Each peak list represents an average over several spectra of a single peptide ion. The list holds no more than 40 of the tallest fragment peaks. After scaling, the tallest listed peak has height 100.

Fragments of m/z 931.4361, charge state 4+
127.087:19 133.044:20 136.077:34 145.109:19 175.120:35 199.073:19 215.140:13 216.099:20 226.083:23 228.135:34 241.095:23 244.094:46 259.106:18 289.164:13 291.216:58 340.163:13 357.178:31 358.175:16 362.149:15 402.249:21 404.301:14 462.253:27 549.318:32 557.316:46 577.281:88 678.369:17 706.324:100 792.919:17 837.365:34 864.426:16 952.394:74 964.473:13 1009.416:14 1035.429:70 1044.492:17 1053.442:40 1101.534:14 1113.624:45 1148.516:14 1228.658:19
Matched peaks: {"175.120": "y1 +R", "289.164": "y2 +N", "402.249": "y3 +L", "549.318": "y4 +F", "1113.624": "y7 +YK[iTRAQ4plex]E", "557.316": "y7++", "1228.658": "y8 +D", "792.919": "y11++ +ENI", "964.473": "y14++ +NND", "1044.492": "y15++ +C[Carbamidomethyl]", "462.253": "b3 +[iTRAQ4plex]-MSV", "577.281": "b4 +D", "706.324": "b5 +E", "837.365": "b6 +M", "952.394": "b7 +D", "1053.442": "b8 +T", "1035.429": "b8-H2O", "1148.516": "b9-H2O", "215.140": "internal-TI", "216.099": "internal-NE-CO", "226.083": "internal-NE-H2O", "228.135": "internal-IN", "244.094": "internal-NE", "357.178": "internal-INE", "133.044": "immonium C(cam)", "136.077": "immonium Y", "145.109": "intact tag", "358.175": "internal-INE isotope"}
First choice: [iTRAQ4plex]-MSVDEMDTIINELC[Carbamidomethyl]NNDENIDYK[iTRAQ4plex]EFLNR 99%
Mods: an iTRAQ 4-plex tag on the N-terminus, carbamidomethylation on C14 and an iTRAQ 4-plex tag on K23
Molecular formula: C151[13C]6H248N40[15N]2O56S3
Explained intensity: 80%
Bonds covered: 15 of 27

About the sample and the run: Species sampled: Plasmodium falciparum. Fragmentation type: HCD.